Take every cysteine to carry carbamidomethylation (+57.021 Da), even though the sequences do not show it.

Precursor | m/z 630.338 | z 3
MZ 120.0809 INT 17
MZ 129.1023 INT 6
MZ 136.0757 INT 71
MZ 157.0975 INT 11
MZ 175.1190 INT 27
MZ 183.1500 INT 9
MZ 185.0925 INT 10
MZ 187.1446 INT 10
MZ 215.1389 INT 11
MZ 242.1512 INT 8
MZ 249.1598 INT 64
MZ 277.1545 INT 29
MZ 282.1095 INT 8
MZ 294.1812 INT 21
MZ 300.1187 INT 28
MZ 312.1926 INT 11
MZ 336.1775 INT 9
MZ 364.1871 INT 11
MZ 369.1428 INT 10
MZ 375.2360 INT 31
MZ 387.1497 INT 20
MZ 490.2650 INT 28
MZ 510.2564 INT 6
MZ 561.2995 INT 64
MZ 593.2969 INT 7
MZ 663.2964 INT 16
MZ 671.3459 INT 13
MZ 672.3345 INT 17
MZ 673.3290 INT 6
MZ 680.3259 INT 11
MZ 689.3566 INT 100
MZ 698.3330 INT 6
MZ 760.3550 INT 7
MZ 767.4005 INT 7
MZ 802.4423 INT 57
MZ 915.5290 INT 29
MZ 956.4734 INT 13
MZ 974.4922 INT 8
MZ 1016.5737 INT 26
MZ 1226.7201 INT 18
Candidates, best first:
1) LYSPSDPLTLLQADTVR - 0.99
Modifications: none | Calculated monoisotopic mass: 1887.9942 Da | Explained intensity: 91% | Bond coverage: 12 of 16 | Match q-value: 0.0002 | Order taken from the database: L1-Y2, P4-D6, T15-V16
Peak annotations: [(136.0757, "Y immonium"), (157.0975, "int(SP-CO)"), (175.1190, "y1"), (185.0925, "int(SP)"), (187.1446, "int(LT-CO)"), (215.1389, "int(LT)"), (242.1512, "int(LQ)"), (249.1598, "a2"), (277.1545, "b2"), (282.1095, "int(PSD-H2O)"), (294.1812, "int(PLT-H2O)"), (300.1187, "int(PSD)"), (312.1926, "int(PLT)"), (336.1775, "y6-H2O 2+"), (364.1871, "b3"), (375.2360, "y3"), (387.1497, "int(SPSD)"), (490.2650, "y4"), (510.2564, "int(PSDPL)"), (561.2995, "y5"), (663.2964, "b6"), (671.3459, "y6-H2O"), (672.3345, "y6-NH3"), (689.3566, "y6"), (760.3550, "b7"), (802.4423, "y7"), (915.5290, "y8"), (956.4734, "b9-H2O"), (974.4922, "b9"), (1016.5737, "y9"), (1226.7201, "y11")]

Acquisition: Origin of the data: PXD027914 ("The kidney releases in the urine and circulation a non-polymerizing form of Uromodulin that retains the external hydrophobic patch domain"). organism=Homo sapiens. Sample conditions: material: urine; method: Orbitrap Exploris 480, FAIMS 3 compensation voltages, 180 min gradient. Proteins were subjected to digestion with trypsin. Fragmentation mode: HCD.